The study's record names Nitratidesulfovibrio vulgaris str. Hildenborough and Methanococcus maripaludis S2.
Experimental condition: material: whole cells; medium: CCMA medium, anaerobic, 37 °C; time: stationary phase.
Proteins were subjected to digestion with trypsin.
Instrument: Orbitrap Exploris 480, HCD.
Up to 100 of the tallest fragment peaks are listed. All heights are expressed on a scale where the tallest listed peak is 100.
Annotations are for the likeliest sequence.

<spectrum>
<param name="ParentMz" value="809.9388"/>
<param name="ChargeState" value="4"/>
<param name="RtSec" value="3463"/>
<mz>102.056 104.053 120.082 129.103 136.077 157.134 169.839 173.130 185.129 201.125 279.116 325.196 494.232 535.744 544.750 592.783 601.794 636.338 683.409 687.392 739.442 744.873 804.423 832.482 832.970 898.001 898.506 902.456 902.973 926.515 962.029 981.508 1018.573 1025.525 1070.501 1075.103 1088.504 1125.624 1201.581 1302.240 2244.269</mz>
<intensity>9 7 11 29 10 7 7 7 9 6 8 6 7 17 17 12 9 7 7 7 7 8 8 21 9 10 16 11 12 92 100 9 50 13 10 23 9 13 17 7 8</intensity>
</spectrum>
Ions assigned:
102.06: Imm-E
104.05: Imm-M
157.13: int(IA-28)
185.13: int(IA)
535.74: b10-18^2
544.75: b10^2
592.78: b11-17^2
739.44: y12^2
832.48: y14^2
898.00: y15^2
898.51: y15^2 isotope
926.52: y16^2
962.03: y17^2
1018.57: y18^2
1075.10: y19^2
1088.50: b10
1125.62: y20^2
1201.58: b11
Possible sequences:
  VKGDDETNQTLIAGMGELHLEIIVDRLTR (90%)
Formula: C138H234N40O47S | Theoretical neutral mass: 3235.6871 Da | Backbone bonds with an ion: 8 of 28 | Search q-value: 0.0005 | From protein: Elongation factor G (fusA, Q72CI3) | Organism: Nitratidesulfovibrio vulgaris